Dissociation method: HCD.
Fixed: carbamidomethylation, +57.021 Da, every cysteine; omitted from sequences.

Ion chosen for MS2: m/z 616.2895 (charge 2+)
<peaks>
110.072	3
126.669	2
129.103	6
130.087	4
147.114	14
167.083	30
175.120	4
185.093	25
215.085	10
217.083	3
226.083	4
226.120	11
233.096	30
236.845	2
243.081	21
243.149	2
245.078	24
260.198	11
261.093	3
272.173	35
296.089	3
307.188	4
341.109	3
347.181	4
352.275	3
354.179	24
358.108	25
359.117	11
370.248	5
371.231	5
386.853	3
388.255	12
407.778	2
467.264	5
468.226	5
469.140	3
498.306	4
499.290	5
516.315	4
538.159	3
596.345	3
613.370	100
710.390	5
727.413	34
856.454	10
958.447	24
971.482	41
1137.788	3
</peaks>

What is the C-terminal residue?
Lysine, i.e. K.

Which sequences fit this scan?
EMDENPQQLK
Match probability: 0.99

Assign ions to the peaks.
y5: 613.370
y8: 971.482
y6: 727.413
a2: 233.096
b3-18: 358.108
internal-DE: 245.078
internal-PQQ: 354.179
b2-18: 243.081
y1: 147.114
y3: 388.255
y2: 260.198
internal-PQ: 226.120
y7: 856.454
y1-18: 129.103
internal-PQQL: 467.264
y3-17: 371.231
y4-17: 499.290
y3-18: 370.248
y6-17: 710.390
y5^2: 307.188
y4: 516.315
y1-17: 130.087
y4-18: 498.306
y5-17: 596.345
internal-DE-28: 217.083
b2: 261.093

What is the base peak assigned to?
For m/z 613.370, the assignment is y5: the last 5 residues (PQQLK), charge 1+.